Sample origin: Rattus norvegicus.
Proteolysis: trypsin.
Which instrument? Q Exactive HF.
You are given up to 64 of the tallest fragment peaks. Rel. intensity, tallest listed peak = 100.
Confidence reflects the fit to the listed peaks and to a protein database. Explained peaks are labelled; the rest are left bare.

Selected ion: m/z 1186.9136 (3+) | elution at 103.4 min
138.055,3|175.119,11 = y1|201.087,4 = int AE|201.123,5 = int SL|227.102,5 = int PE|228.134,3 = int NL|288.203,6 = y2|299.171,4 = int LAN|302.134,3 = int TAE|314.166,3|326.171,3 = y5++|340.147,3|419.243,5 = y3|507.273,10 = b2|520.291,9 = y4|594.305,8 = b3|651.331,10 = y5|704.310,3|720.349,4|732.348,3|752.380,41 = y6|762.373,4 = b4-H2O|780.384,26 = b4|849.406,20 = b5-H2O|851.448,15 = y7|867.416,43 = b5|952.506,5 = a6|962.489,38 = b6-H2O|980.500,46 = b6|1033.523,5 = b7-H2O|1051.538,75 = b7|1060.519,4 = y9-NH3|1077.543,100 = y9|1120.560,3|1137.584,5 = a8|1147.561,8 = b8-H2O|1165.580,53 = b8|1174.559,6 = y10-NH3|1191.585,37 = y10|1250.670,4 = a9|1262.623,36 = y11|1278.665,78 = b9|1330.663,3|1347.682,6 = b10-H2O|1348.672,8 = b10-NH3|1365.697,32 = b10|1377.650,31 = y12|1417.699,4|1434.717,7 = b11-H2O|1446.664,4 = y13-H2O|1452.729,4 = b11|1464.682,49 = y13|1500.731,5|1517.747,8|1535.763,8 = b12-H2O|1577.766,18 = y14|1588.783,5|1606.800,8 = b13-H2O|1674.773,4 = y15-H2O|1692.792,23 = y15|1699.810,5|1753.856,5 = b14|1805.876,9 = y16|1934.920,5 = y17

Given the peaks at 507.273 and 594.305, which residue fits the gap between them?
The distance between the peaks is 87.032, which fits the residue mass of serine (S), 87.032.

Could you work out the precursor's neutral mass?
Using (m/z − 1.00728) × 3, the mass is 3557.719 Da.

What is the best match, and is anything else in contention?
{"[+304.2071]-SDSWSLANLSSTAELDLSDANPEVTMTMLR": 0.99}

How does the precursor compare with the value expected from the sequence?
0.0 ppm, based on a calculated m/z of 1186.9136.

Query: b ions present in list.
b2, b3, b4, b5, b6, b7, b8, b9, b10, b11 and b14.